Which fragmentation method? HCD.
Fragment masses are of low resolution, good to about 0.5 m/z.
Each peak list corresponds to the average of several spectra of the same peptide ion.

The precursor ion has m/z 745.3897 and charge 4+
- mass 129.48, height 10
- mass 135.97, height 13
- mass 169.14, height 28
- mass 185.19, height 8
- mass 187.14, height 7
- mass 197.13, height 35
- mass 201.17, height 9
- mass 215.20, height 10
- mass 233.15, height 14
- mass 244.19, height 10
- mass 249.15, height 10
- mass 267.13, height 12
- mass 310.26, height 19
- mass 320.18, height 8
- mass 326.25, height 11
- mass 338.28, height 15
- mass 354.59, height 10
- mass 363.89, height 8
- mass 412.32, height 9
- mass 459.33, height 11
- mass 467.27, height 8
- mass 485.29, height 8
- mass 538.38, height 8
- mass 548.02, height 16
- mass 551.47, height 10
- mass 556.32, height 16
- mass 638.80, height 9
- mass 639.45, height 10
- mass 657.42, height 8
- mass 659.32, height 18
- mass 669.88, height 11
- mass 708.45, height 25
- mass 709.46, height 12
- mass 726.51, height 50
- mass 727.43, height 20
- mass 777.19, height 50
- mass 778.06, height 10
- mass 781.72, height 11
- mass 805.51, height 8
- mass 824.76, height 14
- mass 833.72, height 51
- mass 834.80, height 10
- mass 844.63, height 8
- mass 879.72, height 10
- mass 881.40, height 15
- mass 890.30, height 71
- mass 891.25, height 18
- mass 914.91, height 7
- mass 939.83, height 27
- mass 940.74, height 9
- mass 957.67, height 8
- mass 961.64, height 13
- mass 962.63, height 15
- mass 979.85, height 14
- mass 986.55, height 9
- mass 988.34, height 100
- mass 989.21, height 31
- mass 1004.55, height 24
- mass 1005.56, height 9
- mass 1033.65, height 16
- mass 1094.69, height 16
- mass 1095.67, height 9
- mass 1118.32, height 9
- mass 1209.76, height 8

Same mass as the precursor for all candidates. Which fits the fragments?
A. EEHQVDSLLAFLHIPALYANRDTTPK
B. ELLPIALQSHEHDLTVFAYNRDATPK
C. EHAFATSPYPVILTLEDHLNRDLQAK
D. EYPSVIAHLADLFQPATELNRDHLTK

C, sequence EHAFATSPYPVILTLEDHLNRDLQAK. b and y ion matches: 5 for A, 5 for B, 26 for C and 2 for D.

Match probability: 99%
Identified fragments:
| m/z | ion |
|---|---|
| 135.97 | imm Y |
| 201.17 | y2-NH3 |
| 249.15 | b2-H2O |
| 267.13 | b2 |
| 310.26 | a3 |
| 320.18 | b3-H2O |
| 338.28 | b3 |
| 363.89 | b7-H2O(2+) |
| 459.33 | y4 |
| 467.27 | b4-H2O |
| 485.29 | b4 |
| 538.38 | b5-H2O |
| 548.02 | y9(2+) |
| 551.47 | b10(2+) |
| 639.45 | b6-H2O |
| 657.42 | b6 |
| 659.32 | y17(3+) |
| 669.88 | y11(2+) |
| 726.51 | y12(2+) or b7-H2O |
| 777.19 | y13(2+) |
| 833.72 | y14(2+) |
| 844.63 | y7 |
| 890.30 | y15(2+) |
| 939.83 | y16(2+) |
| 957.67 | y8 |
| 986.55 | b9-H2O |
| 988.34 | y17(2+) |
| 1004.55 | b9 |
| 1005.56 | b9 isotope |
| 1094.69 | y9 |
| 1095.67 | y9 isotope |
| 1118.32 | y19(2+) |
| 1209.76 | y10 |